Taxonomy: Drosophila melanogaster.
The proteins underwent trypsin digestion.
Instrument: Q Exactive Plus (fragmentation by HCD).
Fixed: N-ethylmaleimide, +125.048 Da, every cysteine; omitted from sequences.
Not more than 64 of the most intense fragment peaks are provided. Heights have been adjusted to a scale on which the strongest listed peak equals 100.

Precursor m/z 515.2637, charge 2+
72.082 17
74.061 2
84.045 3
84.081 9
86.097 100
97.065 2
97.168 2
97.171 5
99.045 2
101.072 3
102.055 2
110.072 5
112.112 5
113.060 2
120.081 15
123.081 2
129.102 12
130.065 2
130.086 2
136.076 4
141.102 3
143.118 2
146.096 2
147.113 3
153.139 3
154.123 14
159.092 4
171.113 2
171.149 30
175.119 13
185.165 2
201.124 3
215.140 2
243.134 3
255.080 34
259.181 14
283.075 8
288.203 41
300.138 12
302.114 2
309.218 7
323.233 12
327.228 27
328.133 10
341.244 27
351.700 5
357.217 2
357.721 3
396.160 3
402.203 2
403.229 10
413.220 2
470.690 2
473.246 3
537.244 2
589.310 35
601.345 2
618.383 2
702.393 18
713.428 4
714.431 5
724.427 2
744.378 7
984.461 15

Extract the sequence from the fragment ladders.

A precursor at m/z 515.2637 with charge 2+ means a neutral mass of 1028.513 Da.

From the C-terminus, the y series, with water plus one proton (19.018) as its origin:
y1 175.119: +156.101 = R
y2 288.203: +113.084 = L/I
y3 403.229: +115.026 = D
y4 589.310: +186.081 = W
y5 702.393: +113.083 = L/I
Subtract the last y ion from the whole peptide (MH+): 327.13 = a gap (could be C(+125.05) + V, in either order)

Putting the steps together: <gap 327.13>LWDLR. This is not a full sequence. L = Leu or Ile.

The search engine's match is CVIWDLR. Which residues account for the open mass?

327.13: C(+125.05)V, 327.125 by calculation
The whole peptide comes to 1028.511 Da, against 1028.513 measured.

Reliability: very high
Peak identities: 72.082 -> imm V | 86.097 -> imm L/I | 159.092 -> imm W | 175.119 -> y_1+ | 288.203 -> y_2+ | 300.138 -> a_2+ | 302.114 -> WD internal | 328.133 -> b_2+ | 351.700 -> y_5++ | 403.229 -> y_3+ | 413.220 -> a_3+ | 589.310 -> y_4+ | 702.393 -> y_5+